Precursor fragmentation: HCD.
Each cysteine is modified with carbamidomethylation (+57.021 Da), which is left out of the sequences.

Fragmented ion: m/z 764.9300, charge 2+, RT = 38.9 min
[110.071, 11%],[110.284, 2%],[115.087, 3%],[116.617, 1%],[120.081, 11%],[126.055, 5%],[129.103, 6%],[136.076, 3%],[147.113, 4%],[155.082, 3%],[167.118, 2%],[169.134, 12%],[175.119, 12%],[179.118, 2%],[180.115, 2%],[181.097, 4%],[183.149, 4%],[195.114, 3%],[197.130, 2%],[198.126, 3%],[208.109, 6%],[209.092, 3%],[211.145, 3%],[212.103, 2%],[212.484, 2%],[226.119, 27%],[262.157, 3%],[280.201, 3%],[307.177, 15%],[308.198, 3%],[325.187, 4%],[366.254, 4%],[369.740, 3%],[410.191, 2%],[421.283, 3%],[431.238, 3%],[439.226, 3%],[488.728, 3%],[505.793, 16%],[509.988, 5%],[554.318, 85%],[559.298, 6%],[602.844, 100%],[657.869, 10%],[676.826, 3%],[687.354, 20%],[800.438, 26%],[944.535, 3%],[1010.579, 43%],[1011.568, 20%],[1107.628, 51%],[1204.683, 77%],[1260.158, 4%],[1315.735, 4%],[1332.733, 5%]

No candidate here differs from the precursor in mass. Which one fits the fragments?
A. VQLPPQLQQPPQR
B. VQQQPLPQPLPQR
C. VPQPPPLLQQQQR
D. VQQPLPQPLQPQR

Option C, VPQPPPLLQQQQR.

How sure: 99%
Identified fragments: 602.844 [y10^2+]; 554.318 [y9^2+]; 1204.683 [y10]; 1107.628 [y9]; 1010.579 [y8]; 226.119 [int(PQ)]; 800.438 [y6]; 687.354 [y5]; 505.793 [y8^2+]; 307.177 [b3-18]; 175.119 [y1]; 169.134 [a2]; 559.298 [y4]; 1332.733 [y11]; 183.149 [int(PL-28)]; 325.187 [b3]; 198.126 [int(PQ-28)]; 211.145 [int(PL)]; 195.114 [int(PP)]; 431.238 [y3]; 421.283 [int(PPLL)]; 308.198 [int(PPL)]; 179.118 [b2-18]; 167.118 [int(PP-28)]; 197.130 [b2]